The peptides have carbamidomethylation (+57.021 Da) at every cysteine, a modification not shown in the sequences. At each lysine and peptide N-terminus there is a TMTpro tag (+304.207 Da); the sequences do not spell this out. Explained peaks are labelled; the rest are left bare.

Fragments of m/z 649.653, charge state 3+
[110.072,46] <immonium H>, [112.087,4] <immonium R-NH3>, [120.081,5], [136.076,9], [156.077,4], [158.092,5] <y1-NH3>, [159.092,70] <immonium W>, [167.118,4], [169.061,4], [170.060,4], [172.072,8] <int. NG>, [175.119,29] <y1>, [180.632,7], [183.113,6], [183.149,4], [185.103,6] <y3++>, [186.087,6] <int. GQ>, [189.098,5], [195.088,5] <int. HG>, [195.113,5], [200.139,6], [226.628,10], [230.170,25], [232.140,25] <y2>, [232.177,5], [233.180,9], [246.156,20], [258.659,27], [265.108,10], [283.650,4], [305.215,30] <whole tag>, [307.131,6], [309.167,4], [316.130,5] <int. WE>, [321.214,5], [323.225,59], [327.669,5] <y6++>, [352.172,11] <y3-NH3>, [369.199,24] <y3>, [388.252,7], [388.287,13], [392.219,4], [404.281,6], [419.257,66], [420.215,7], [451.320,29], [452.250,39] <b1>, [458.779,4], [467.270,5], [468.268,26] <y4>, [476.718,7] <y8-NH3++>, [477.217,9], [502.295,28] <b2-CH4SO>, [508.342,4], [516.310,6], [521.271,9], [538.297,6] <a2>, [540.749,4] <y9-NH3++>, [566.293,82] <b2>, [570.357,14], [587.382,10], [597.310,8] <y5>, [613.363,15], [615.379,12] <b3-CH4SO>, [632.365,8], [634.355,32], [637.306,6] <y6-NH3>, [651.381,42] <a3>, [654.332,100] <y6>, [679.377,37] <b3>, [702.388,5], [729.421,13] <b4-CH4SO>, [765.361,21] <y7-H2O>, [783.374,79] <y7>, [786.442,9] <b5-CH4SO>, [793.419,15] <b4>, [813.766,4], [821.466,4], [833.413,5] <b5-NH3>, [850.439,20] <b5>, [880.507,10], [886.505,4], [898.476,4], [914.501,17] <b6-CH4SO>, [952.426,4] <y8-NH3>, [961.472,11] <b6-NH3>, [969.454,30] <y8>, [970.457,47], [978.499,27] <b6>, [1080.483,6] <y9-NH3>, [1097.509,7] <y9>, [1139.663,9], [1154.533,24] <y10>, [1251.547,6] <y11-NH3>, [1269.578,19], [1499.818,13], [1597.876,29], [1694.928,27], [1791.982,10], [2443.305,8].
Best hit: M[Oxidation]NINGQWEGEVHGR - 99%
Molecular formula: C76[13C]7H128N24[15N]2O26S; Calculated monoisotopic mass: 1945.9389 Da; Matched intensity: 59%; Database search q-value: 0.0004; Protein: Crk-like protein (LOC103066707, A0A9F5J8H8); Position in protein: 197-210; Precursor neutral mass: 1945.937 Da; Order taken from the database: none

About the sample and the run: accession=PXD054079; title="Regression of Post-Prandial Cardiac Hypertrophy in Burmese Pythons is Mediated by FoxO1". In terms of species, the sample is from Python bivittatus. The sample: material: heart ventricle tissue; mixed: pooled feeding timepoints (TMT multiplex). Proteolytic enzyme: trypsin. Instrument = Q Exactive HF-X. Processing: isotope clusters collapsed and converted to charge 1; other peaks left as measured.